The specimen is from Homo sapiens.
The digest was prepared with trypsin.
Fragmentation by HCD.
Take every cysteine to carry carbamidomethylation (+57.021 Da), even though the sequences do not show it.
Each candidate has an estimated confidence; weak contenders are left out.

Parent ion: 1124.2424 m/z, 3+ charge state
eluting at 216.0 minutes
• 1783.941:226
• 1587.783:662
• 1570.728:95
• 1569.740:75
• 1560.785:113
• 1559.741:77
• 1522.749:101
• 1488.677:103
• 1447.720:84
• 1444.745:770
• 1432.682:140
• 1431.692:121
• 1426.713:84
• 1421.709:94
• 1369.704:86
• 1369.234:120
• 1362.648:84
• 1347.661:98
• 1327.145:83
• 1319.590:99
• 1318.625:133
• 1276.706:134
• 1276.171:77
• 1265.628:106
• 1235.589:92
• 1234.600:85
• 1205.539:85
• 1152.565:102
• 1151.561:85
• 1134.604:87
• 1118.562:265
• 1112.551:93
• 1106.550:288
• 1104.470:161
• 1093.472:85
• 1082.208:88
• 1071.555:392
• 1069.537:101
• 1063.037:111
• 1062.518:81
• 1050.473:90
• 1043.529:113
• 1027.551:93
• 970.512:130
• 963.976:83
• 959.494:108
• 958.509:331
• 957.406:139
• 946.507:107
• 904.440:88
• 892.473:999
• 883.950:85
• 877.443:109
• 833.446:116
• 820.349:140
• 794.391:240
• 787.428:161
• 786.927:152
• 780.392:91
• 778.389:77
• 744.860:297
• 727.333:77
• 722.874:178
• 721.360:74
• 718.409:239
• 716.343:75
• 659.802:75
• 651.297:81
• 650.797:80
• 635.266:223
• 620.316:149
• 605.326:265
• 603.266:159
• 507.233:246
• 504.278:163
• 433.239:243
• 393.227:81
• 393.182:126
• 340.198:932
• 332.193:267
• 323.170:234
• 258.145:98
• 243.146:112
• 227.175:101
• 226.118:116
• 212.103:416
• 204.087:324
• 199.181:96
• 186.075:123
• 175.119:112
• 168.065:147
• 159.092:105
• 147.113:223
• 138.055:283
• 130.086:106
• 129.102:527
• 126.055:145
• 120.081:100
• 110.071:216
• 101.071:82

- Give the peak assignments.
  101.071 Imm-Q
110.071 Imm-H
120.081 Imm-F
129.102 y1-H2O
130.086 y1-NH3
147.113 y1
199.181 LL-CO internal
212.103 PN internal
226.118 b2-H2O
227.175 LL internal
243.146 NK internal
258.145 y2-NH3
332.193 y3
340.198 PNK internal
433.239 y4
504.278 y5
603.266 b10 2+
605.326 y6
635.266 b5
650.797 b11-H2O 2+
651.297 b11-NH3 2+
659.802 b11 2+
716.343 b12 2+
718.409 y7
722.874 y13 2+
744.860 b13 2+
786.927 y14 2+
787.428 y14 2+ iso1
794.391 b14 2+
820.349 b7
833.446 y8
883.950 y16-NH3 2+
892.473 y16 2+
946.507 y9
957.406 b8
963.976 b17 2+
970.512 y18 2+
1104.470 b9
1106.550 y10
1118.562 prec-NH3 3+
1205.539 b10
1234.600 y11
1276.171 y23 2+
1318.625 b11
1327.145 b23 2+
1426.713 y13-H2O
1431.692 b12
1444.745 y13
1570.728 b14-NH3
1587.783 b14
1783.941 y16

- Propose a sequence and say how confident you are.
  KDEFDNAHFTLLGVPNKPLQCLDITATGQK (prob. 99%)